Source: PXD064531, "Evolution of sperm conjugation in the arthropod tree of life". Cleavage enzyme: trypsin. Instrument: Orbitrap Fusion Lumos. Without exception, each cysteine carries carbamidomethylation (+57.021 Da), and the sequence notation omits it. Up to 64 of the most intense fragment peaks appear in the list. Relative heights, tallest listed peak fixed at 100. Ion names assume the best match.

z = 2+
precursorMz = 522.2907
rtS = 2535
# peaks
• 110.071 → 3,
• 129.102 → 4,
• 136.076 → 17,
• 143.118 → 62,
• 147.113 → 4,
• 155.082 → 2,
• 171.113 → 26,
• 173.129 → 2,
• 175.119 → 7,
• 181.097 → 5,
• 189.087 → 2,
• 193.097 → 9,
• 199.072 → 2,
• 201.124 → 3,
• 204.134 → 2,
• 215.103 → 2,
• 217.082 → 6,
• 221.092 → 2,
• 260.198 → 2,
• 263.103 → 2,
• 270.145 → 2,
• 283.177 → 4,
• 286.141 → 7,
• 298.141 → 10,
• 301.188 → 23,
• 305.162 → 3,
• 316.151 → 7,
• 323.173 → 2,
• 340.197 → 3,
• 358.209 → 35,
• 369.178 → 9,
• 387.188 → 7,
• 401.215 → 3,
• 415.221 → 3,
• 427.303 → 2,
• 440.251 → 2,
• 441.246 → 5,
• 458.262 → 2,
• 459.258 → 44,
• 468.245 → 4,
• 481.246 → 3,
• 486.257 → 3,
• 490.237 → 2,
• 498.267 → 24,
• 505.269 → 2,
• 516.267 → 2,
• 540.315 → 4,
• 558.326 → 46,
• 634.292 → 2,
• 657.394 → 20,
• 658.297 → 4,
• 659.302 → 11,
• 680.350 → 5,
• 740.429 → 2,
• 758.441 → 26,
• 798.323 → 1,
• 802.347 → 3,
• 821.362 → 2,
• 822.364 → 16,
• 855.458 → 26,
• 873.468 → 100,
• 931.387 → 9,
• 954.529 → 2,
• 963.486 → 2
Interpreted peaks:
- y1, 147.113
- y2, 204.134
- y3, 301.188
- y4, 358.209
- y5, 459.258
- y6, 558.326
- y7, 657.394
- y8, 758.441
- y9, 873.468
- b2, 171.113
- b3, 286.141
- b4, 387.188
- b5, 486.257
- y1-H2O, 129.102
- y3-H2O, 283.177
- y4-H2O, 340.197
- y5-H2O, 441.246
- y6-H2O, 540.315
- y8-H2O, 740.429
- y9-H2O, 855.458
- y10-H2O, 954.529
- b4-H2O, 369.178
- b5-H2O, 468.245
- a2, 143.118
- a5, 458.262
- int(GP), 155.082
- int(TV-CO), 173.129
- int(DT-CO), 189.087
- int(DT-H2O), 199.072
- int(TV), 201.124
- int(VD), 215.103
- int(DT), 217.082
- int(VDT-H2O), 298.141
- int(VDT), 316.151
- int(VDTV), 415.221
Ranking:
* AVDTVVTGPGK (99%)
Modified residues: none
Monoisotopic mass: 1042.5659 Da
Error: +0.9 ppm
Intensity explained: 77%
Order not fixed by the main ion series: A1-V2
Looks chimeric with: GYYCPPER, charge 2, m/z 521.23; its peaks: y1 175.119, b2 221.092, y3 401.215, y4 498.267, y5 658.297, y6 821.362